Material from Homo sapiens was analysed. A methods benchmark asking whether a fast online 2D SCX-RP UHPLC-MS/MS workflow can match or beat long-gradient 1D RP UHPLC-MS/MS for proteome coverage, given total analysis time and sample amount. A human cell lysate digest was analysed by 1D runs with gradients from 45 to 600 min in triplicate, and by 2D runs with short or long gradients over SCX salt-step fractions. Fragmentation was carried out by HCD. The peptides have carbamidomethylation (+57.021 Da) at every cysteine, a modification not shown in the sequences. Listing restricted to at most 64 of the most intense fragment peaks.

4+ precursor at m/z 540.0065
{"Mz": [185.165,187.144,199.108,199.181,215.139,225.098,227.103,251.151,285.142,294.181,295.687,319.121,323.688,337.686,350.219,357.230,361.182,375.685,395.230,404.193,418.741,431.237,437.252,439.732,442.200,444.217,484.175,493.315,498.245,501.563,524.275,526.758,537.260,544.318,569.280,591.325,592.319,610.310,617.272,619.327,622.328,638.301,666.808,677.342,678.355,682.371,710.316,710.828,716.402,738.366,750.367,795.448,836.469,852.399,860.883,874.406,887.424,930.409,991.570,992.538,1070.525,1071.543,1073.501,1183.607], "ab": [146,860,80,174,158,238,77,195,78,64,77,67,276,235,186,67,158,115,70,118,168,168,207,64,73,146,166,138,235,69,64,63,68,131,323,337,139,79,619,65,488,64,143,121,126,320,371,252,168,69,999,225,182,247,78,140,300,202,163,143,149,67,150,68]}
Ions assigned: 294.18 (y2 +FK) | 395.23 (y3 +T) | 524.28 (y4 +E) | 750.37 (y6 +PE) | 375.69 (y6++) | 887.42 (y7 +H) | 444.22 (y7++) | 1073.50 (y8 +W) | 537.26 (y8++) | 617.27 (y9++ +C) | 666.81 (y10++ +V) | 710.32 (y11++ +S) | 860.88 (y14++ +PGM[Oxidation]) | 350.22 (b3 +VLH) | 437.25 (b4 +S) | 591.33 (b6 +PG) | 738.37 (b7 +M[Oxidation]) | 404.19 (b8-H2O++) | 185.17 (a2) | 484.18 (internal-CWH)
Candidate peptides:
- VLHSPGM[Oxidation]SVCWHPEETFK - 99%
Elemental formula: C96H141N25O28S2
Explained intensity: 37%
Taxon: Homo sapiens